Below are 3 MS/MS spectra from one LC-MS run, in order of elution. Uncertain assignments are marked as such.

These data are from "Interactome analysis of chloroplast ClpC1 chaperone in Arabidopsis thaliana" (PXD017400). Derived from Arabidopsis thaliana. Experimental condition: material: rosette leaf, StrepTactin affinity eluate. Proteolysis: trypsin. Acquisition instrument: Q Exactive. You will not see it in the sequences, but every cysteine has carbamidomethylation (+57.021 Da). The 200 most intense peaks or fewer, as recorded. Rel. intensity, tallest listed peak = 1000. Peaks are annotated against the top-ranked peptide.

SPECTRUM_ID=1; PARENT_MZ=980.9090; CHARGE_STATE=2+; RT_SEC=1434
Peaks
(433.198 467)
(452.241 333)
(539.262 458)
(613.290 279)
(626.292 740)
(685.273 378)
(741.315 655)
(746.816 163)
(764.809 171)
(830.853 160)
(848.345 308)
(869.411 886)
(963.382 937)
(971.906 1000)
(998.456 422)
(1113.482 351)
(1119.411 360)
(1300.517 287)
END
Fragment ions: [(539.262, "y4"), (626.292, "y5"), (741.315, "y6"), (869.411, "y7"), (998.456, "y8"), (1113.482, "y9"), (685.273, "b6"), (848.345, "b7"), (963.382, "b8"), (971.906, "parent-18^2+")]
Proposed peptide: IGFDLDYDEKDSSYNR plus an aluminium ion in place of three protons (+23.958 Da), site not determined
Match confidence: uncertain, 40%
Close rivals: something unlisted (uncertain, 60%)

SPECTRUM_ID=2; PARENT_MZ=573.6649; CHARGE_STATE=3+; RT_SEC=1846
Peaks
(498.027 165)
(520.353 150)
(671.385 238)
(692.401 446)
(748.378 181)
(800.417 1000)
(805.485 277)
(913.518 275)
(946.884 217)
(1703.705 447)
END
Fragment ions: [(520.353, "y4"), (692.401, "y6"), (805.485, "y7"), (671.385, "b6"), (800.417, "b7"), (913.518, "b8")]
Proposed peptide: IRQSSVELLGDLLFK as its M+1 isotope
Match confidence: probable, 90%

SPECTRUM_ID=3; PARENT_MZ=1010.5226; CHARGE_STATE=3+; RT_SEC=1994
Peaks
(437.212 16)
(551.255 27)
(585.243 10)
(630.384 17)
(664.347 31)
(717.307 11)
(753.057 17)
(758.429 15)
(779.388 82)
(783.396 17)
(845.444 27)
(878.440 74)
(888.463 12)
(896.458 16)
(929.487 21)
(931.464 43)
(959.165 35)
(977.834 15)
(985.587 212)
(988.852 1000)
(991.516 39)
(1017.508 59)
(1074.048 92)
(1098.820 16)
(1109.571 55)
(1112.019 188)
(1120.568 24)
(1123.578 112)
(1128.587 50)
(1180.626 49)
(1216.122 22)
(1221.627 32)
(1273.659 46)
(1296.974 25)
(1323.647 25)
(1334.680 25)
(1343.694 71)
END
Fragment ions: [(758.429, "y5"), (931.464, "y15^2+"), (1017.508, "y17^2+"), (1074.048, "y18^2+"), (1123.578, "y19^2+"), (783.396, "b7")]
Proposed peptide: VPTWDAIVLTAASPEQAELYDWQLRR as its M+1 isotope
Match confidence: uncertain, 60%
Close rivals: something unlisted (uncertain, 40%)